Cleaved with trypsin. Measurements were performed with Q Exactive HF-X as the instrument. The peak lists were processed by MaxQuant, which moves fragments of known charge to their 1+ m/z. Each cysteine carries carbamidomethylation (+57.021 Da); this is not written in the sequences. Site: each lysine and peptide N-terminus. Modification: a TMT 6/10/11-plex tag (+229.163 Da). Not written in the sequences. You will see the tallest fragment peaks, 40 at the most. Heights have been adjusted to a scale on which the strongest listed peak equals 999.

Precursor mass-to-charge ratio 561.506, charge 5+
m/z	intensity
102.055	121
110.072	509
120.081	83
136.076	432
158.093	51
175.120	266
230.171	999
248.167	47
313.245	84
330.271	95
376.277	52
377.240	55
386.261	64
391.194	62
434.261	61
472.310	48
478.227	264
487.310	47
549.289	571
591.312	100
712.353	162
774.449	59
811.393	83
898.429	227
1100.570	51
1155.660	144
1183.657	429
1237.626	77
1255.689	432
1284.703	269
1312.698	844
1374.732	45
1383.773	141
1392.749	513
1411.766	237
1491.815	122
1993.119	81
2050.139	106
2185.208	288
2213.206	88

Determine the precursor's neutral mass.
2802.494 Da, obtained as 5 × (m/z − 1.00728).

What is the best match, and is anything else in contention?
{"FGDYNKEVHKSGYLSSER": "confident, 99%"}

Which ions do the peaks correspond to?
* 102.055 = immonium E
* 110.072 = immonium H
* 120.081 = immonium F
* 136.076 = immonium Y
* 158.093 = y1-NH3
* 175.120 = y1
* 230.171 = whole tag
* 377.240 = b1
* 391.194 = y3
* 434.261 = b2
* 472.310 = internal NK
* 478.227 = y4
* 487.310 = internal KE
* 549.289 = b3
* 591.312 = y5
* 712.353 = b4
* 811.393 = y7
* 898.429 = y8
* 1155.660 = a6
* 1183.657 = b6
* 1255.689 = y9
* 1284.703 = a7
* 1312.698 = b7
* 1374.732 = y10-H2O
* 1383.773 = a8
* 1392.749 = y10
* 1411.766 = b8
* 1491.815 = y11
* 1993.119 = b11
* 2050.139 = b12
* 2185.208 = a13
* 2213.206 = b13

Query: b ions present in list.
b1, b2, b3, b4, b6, b7, b8, b11, b12 and b13.

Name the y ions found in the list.
y1, y3, y4, y5, y7, y8, y9, y10 and y11.

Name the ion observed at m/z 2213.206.
At m/z 2213.206: b13, corresponding to the first 13 residues (FGDYNKEVHKSGY), charge 1+.

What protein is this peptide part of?
Ezrin (EZR, P15311), residues 134 to 151.